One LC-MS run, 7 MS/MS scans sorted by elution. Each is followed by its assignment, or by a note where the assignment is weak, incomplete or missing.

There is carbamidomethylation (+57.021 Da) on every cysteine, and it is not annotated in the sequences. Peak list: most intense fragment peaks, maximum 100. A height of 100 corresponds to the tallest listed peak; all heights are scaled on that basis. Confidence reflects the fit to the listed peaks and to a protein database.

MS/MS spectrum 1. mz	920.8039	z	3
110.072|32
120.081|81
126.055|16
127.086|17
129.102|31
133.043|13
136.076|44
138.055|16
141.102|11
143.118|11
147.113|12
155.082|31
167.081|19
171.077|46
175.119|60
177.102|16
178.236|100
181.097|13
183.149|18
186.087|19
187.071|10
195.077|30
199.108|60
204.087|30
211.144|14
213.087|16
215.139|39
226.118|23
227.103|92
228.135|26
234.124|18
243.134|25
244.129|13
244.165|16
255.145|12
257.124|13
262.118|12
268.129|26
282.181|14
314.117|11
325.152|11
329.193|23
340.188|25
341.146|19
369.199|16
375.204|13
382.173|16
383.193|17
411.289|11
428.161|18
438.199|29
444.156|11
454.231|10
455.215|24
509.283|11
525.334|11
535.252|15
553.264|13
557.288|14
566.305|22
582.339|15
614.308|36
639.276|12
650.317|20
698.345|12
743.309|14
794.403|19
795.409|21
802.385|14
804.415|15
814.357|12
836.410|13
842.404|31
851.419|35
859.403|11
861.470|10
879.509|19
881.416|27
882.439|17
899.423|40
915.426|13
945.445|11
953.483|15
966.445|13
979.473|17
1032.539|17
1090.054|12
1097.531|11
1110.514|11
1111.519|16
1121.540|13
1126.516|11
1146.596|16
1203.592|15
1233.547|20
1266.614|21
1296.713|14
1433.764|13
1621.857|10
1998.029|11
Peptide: IEPELDGSAQVTSHDASTNGLINFIK(+4) (good)
Explained peaks: {"110.072": "immonium H", "120.081": "immonium F", "215.139": "a2", "243.134": "b2", "340.188": "b3", "411.289": "y3", "525.334": "y4", "582.339": "y11-H2O^2+", "1032.539": "y20^2+", "1090.054": "y21^2+", "1121.540": "b11-H2O", "1146.596": "y22^2+", "1296.713": "y12", "1433.764": "y13", "1621.857": "y15"}

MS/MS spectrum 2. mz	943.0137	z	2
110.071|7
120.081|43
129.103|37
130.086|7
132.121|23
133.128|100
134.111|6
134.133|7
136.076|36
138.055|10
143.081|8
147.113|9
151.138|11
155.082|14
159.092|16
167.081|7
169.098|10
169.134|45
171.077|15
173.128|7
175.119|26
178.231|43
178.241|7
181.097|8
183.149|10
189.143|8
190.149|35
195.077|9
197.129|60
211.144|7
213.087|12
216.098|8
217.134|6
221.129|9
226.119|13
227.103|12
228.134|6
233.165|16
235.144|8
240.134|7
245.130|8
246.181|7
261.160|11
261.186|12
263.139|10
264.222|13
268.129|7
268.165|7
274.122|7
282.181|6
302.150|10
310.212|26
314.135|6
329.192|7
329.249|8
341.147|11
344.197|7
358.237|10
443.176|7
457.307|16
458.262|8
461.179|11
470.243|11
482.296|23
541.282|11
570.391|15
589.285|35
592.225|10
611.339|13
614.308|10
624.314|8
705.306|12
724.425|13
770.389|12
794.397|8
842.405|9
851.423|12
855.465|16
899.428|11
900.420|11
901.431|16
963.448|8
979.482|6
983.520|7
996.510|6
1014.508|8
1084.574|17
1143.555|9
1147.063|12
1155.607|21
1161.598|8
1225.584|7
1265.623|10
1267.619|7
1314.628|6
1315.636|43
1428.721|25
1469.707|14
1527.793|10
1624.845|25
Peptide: AGK(+4)PVICATQMLESMIK(+4) (firm)
Explained peaks: {"133.128": "y1-H2O", "134.111": "y1-NH3", "151.138": "y1", "261.186": "b3", "264.222": "y2", "310.212": "int(PVI)", "329.249": "int(K(+4)PV)", "358.237": "b4", "457.307": "b5", "461.179": "int(CATQ)", "470.243": "int(PVIC)", "482.296": "y4", "541.282": "int(PVICA)", "570.391": "b6", "611.339": "y5", "724.425": "y6", "855.465": "y7", "983.520": "y8", "1084.574": "y9", "1155.607": "y10", "1161.598": "b11", "1315.636": "y11", "1428.721": "y12", "1527.793": "y13", "1624.845": "y14"}

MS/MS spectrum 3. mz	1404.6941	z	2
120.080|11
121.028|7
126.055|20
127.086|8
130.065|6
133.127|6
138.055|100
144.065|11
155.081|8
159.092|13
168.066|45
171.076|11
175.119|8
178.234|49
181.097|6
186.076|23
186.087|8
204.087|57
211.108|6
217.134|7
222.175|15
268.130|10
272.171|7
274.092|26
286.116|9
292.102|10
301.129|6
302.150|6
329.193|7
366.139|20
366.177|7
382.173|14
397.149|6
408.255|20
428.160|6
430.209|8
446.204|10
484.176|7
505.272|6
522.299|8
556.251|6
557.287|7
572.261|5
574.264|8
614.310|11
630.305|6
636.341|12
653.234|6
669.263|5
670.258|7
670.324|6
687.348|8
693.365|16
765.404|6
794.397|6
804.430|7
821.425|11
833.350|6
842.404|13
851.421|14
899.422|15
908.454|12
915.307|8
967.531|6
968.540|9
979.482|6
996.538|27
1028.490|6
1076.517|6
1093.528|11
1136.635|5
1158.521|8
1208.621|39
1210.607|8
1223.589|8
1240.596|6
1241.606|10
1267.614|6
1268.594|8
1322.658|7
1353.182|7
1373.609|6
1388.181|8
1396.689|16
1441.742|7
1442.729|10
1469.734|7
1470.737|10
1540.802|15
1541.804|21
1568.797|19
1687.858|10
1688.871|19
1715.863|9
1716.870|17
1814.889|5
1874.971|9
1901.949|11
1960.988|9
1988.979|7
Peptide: SGPFGQIFR(+6)PDNFVFGQSGAGNNWAK(+4) (firm)
Explained peaks: {"120.080": "immonium F", "133.127": "y1-H2O", "159.092": "immonium W", "186.087": "int(GAG)", "222.175": "y2", "286.116": "int(GNN)", "302.150": "int(GPF)", "408.255": "y3", "430.209": "int(PFGQ)", "446.204": "b5", "505.272": "y4-NH3", "522.299": "y4", "556.251": "b6-H2O", "574.264": "b6", "636.341": "y5", "670.324": "b7-NH3", "687.348": "b7", "693.365": "y6", "821.425": "y8", "908.454": "y9", "968.540": "a9", "979.482": "y18-NH3^2+", "996.538": "b9", "1076.517": "y11-NH3", "1093.528": "y11", "1208.621": "b11", "1210.607": "y22^2+", "1223.589": "y12-NH3", "1240.596": "y12", "1322.658": "b12", "1441.742": "a13", "1469.734": "b13", "1470.737": "b13 13C", "1540.802": "a14", "1541.804": "a14 13C", "1568.797": "b14", "1715.863": "b15", "1716.870": "b15 13C"}

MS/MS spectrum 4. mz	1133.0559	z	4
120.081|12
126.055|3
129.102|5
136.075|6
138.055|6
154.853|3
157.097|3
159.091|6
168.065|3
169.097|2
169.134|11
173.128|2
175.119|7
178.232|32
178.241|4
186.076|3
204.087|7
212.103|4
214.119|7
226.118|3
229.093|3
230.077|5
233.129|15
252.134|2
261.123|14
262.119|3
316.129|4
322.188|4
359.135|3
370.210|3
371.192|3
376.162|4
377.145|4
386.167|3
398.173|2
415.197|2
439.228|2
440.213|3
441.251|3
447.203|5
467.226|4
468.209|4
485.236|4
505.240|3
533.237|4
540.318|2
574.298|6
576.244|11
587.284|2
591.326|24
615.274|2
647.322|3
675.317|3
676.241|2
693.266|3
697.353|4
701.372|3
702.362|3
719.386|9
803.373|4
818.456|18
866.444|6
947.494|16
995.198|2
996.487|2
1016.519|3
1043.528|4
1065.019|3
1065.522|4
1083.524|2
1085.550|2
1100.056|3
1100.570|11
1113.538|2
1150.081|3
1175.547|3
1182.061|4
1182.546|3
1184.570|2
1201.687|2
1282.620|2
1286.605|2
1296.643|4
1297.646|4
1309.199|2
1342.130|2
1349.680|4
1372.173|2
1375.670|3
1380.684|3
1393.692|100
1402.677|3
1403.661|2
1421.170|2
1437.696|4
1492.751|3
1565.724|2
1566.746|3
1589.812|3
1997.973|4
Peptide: VGVNDFCPM(ox)GFGVKRAYYNGISLFNNPVPYWEVQPATFR at M+3 (tentative) or VGVNDFCP(ox)MGFGVKRAYYNGISLFNNPVPYWEVQPATFR at M+3 (speculative) or VGVNDFCPM(ox)GFGVKRAYYN(deam)GISLFNNPVPYWEVQPATFR at M+2 (speculative)
Explained peaks under the best match: {"120.081": "immonium F", "129.102": "a2", "136.075": "immonium Y", "157.097": "b2", "159.091": "immonium W", "169.097": "int(PA)", "175.119": "y1", "212.103": "int(NP)", "214.119": "int(VN)", "226.118": "int(QP)", "229.093": "int(NN)", "230.077": "int(ND)", "233.129": "int(PY-CO)", "261.123": "int(PY)", "262.119": "int(FN)", "316.129": "int(WE)", "322.188": "y2", "370.210": "b4", "376.162": "int(FNN)", "377.145": "int(NDF)", "386.167": "int(GVND)", "398.173": "int(AYY)", "415.197": "int(WEV)", "447.203": "int(PYW)", "467.226": "b5-H2O", "468.209": "b5-NH3", "485.236": "b5", "574.298": "y5-NH3", "576.244": "int(PYWE)", "591.326": "y5", "615.274": "b6-NH3", "675.317": "int(PYWEV)", "697.353": "y11^2+", "701.372": "y6-H2O", "702.362": "y6-NH3", "719.386": "y6", "803.373": "int(PYWEVQ)", "818.456": "y7", "947.494": "y8", "1296.643": "y10", "1297.646": "y22-H2O^2+", "1375.670": "y11-H2O", "1393.692": "y11", "1403.661": "b25-NH3^2+", "1492.751": "y12", "1589.812": "y13"}

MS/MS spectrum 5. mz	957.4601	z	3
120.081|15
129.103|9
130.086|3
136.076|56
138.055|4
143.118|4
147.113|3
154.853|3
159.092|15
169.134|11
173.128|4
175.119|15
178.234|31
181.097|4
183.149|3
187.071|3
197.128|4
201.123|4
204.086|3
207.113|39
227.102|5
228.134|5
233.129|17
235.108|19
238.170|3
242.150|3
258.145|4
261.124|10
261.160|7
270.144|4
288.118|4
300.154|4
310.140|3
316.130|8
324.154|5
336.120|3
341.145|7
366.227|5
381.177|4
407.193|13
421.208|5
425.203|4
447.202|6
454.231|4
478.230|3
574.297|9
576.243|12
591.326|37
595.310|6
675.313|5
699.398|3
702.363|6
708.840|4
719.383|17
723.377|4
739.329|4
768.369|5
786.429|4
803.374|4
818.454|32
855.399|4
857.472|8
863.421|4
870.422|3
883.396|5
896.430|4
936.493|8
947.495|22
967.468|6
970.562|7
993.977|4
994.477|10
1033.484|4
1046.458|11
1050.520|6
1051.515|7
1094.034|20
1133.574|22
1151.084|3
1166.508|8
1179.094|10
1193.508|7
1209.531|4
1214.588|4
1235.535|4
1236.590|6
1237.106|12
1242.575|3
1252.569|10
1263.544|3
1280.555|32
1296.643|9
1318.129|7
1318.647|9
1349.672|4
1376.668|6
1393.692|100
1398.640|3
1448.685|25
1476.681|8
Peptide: none found

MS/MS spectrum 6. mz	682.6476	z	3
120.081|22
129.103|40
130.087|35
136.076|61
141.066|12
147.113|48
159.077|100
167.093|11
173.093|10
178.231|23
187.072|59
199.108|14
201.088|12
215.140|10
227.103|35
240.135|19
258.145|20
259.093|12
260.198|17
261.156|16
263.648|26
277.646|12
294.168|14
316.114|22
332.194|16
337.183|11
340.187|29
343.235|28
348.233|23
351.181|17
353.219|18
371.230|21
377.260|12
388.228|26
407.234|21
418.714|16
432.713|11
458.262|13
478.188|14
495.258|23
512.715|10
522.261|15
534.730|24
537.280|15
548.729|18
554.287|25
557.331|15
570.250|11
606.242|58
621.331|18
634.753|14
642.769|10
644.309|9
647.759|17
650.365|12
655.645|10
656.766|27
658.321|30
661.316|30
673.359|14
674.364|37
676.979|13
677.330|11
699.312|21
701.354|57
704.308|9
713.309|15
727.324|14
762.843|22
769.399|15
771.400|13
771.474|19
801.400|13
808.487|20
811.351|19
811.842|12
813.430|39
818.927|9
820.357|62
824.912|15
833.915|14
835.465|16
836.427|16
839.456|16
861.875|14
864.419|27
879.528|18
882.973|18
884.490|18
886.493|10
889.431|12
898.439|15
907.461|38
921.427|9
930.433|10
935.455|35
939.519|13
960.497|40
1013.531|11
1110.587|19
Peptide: DAEEAISQTIDTIVDM(ox)IK with a calcium ion in place of two protons (+37.947 Da); the site is not settled (good)
Explained peaks: {"129.103": "y1-H2O", "130.087": "y1-NH3", "147.113": "y1", "159.077": "a2", "187.072": "b2", "260.198": "y2", "316.114": "b3", "343.235": "y3-CH4SO", "407.234": "y3", "458.262": "y4-CH4SO", "522.261": "y4", "557.331": "y5-CH4SO", "621.331": "y5", "644.309": "y17^3+", "661.316": "precursor-CH4SO^3+", "676.979": "precursor-NH3^3+", "769.399": "y14-CH4SO^2+", "801.400": "y14^2+", "835.465": "y7", "898.439": "y16-CH4SO^2+", "921.427": "y16-H2O^2+", "930.433": "y16^2+"}

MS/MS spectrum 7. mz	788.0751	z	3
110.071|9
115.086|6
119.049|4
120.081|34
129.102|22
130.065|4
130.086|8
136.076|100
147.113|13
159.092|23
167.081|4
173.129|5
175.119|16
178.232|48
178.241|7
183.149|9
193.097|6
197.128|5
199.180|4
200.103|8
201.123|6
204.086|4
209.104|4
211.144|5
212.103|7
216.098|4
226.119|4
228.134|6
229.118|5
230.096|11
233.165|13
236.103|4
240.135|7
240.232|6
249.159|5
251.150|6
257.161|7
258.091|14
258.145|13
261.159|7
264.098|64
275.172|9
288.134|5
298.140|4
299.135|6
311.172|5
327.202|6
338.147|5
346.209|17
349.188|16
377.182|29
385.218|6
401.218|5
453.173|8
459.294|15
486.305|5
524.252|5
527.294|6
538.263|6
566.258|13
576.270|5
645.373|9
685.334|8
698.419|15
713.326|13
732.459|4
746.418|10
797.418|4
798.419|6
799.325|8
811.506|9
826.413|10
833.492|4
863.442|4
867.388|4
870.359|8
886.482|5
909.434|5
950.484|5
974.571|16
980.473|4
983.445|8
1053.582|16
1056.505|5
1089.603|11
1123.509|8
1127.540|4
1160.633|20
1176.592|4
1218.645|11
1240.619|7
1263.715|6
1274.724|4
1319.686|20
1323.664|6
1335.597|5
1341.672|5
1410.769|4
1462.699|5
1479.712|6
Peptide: (carb)-GYIFIDEAHITEALTWLAQK (good)
Explained peaks: {"110.071": "immonium H", "120.081": "immonium F", "129.102": "y1-H2O", "130.086": "y1-NH3", "136.076": "immonium Y", "147.113": "y1", "159.092": "immonium W", "200.103": "int(AQ)", "201.123": "int(ID-CO)", "209.104": "int(AH)", "229.118": "int(ID)", "233.165": "int(IF-CO)", "236.103": "a2", "251.150": "int(HI)", "257.161": "y2-H2O", "258.145": "y2-NH3", "261.159": "int(IF)", "264.098": "b2", "275.172": "y2", "288.134": "int(TW)", "338.147": "int(EAH)", "346.209": "y3", "349.188": "a3", "377.182": "b3", "401.218": "int(LTW)", "453.173": "int(DEAH)", "459.294": "y4", "524.252": "b4", "645.373": "y5", "746.418": "y6", "797.418": "y14-NH3^2+", "863.442": "y15^2+", "1160.633": "y10", "1410.769": "y12"}

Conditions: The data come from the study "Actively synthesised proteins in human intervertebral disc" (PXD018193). Sample source (organism): Homo sapiens. Sample conditions: material: nucleus pulposus; clinical group: adolescent idiopathic scoliosis (young, non-degenerated); treatment: ex vivo explant culture with heavy arginine and lysine in hypoxia (1% oxygen); time: 7 days; medium: arginine- and lysine-free alpha-MEM with 10% dialysed FBS, Arg6 and Lys4. Digestion was done with trypsin. Mass spectrometer Orbitrap Fusion Lumos, fragmentation HCD.